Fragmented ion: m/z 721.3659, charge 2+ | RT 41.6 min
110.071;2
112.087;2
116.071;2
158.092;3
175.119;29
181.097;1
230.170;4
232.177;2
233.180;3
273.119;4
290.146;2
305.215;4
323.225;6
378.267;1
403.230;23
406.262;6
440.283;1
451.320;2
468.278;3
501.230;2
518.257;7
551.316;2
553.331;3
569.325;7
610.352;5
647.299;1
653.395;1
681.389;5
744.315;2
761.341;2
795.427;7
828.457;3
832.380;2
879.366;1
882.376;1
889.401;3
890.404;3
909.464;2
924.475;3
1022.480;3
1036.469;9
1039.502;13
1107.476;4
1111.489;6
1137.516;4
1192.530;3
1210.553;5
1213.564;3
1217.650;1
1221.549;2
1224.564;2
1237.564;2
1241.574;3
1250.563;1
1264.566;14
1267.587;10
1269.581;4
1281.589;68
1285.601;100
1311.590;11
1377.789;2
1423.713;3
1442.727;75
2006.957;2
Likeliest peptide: [TMTpro]-TFGANEDIDR
Estimated confidence: very strong
Modifications: a TMTpro tag on the N-terminus; Calculated monoisotopic mass: 1440.7170 Da; Error: +0.2 ppm; Bonds covered: 9 of 9; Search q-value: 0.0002; Order not shown by the fragments: none
Interpreted peaks:
112.087: Imm-R-17
158.092: y1-17
175.119: y1
273.119: y2-17
290.146: y2
305.215: whole tag
378.267: a1
403.230: y3
406.262: b1
501.230: y4-17
518.257: y4
553.331: b2
610.352: b3
647.299: y5
653.395: a4
681.389: b4
744.315: y6-17
761.341: y6
795.427: b5
832.380: y7
889.401: y8
890.404: y8 isotope
924.475: b6
1022.480: b7-17
1036.469: y9
1039.502: b7

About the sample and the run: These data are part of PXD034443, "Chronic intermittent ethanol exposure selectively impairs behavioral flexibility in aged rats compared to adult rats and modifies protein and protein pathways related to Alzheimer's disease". organism=Rattus norvegicus. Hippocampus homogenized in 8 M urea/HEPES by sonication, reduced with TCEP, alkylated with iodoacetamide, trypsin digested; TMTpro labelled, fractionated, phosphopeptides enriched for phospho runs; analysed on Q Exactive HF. The protease used was trypsin. The instrument was Q Exactive HF.